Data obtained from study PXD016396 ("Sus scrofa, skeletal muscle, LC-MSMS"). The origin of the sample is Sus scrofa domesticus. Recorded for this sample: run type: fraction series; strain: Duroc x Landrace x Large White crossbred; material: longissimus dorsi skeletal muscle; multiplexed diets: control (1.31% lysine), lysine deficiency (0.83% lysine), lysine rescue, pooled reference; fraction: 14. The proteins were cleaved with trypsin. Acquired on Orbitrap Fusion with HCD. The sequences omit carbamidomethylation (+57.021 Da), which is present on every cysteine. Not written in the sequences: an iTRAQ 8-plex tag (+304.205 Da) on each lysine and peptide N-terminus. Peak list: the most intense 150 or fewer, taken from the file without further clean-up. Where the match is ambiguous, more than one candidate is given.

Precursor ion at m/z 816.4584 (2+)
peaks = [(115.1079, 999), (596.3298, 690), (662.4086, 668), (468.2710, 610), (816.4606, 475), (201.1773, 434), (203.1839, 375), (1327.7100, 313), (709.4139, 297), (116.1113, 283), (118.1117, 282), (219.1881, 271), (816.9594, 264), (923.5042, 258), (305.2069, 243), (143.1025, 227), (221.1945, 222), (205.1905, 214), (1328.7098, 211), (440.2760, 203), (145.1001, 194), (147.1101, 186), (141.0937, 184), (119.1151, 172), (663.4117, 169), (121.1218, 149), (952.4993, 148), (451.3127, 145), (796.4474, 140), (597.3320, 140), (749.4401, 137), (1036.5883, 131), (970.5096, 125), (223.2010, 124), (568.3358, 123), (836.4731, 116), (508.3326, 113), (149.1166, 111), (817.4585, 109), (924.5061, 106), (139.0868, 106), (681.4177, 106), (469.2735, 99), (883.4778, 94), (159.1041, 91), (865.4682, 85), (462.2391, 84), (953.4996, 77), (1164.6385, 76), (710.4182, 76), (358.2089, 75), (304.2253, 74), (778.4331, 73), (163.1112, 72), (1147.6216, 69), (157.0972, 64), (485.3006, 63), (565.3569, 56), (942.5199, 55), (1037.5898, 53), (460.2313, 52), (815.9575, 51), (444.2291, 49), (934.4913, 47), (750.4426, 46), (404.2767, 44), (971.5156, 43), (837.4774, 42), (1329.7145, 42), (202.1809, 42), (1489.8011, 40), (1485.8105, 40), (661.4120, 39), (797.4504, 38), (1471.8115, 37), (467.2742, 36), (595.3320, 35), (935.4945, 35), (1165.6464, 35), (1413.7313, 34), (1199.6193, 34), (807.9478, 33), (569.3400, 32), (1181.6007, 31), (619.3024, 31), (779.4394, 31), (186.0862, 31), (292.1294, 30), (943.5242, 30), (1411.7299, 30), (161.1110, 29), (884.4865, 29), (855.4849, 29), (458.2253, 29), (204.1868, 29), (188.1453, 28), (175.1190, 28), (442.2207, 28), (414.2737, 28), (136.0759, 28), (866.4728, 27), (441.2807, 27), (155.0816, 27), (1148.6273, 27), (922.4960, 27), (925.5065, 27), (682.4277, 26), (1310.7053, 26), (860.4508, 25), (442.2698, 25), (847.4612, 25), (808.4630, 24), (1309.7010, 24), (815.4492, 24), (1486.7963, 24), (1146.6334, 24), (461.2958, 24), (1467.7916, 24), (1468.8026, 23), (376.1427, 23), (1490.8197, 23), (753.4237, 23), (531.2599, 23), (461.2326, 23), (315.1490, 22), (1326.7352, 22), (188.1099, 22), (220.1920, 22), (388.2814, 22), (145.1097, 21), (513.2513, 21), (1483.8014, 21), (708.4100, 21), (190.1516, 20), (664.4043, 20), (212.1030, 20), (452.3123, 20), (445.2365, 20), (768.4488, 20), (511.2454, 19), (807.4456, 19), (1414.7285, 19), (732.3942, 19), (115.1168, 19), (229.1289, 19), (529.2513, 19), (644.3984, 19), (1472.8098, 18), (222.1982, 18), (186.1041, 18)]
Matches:
1) YQISSSPGGK (99%)
PTMs: only the fixed ones
Theoretical neutral mass: 1630.9140 Da
Backbone bonds with an ion: 9 of 9
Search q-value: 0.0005
Order taken from the database: none
Peak labels: 451.3127: y1, 508.3326: y2, 565.3569: y3, 662.4086: y4, 749.4401: y5, 836.4731: y6, 923.5042: y7, 1036.5883: y8, 1164.6385: y9, 468.2710: b1, 596.3298: b2, 709.4139: b3, 796.4474: b4, 883.4778: b5, 970.5096: b6, 1181.6007: b9, 644.3984: y4-H2O, 1146.6334: y9-H2O, 1147.6216: y9-NH3, 778.4331: b4-H2O, 865.4682: b5-H2O, 952.4993: b6-H2O, 440.2760: a1, 568.3358: a2, 681.4177: a3, 768.4488: a4, 855.4849: a5, 807.4456: p-H2O^2, 807.9478: p-NH3^2, 816.4606: p^2, 155.0816: int. PG, 212.1030: int. PGG, 136.0759: immonium Y, 115.1079: tag reporter, 115.1168: tag reporter, 116.1113: tag reporter, 118.1117: tag reporter, 119.1151: tag reporter, 121.1218: tag reporter, 441.2807: a1+i, 452.3123: y1+i, 469.2735: b1+i, 569.3400: a2+i, 597.3320: b2+i, 663.4117: y4+i, 710.4182: b3+i, 750.4426: y5+i, 779.4394: b4-H2O+i, 797.4504: b4+i, 816.9594: p^2+i, 817.4585: p^2+2i, 837.4774: y6+i, 866.4728: b5-H2O+i, 884.4865: b5+i, 924.5061: y7+i, 925.5065: y7+2i, 953.4996: b6-H2O+i, 971.5156: b6+i, 1037.5898: y8+i, 1148.6273: y9-NH3+i, 1165.6464: y9+i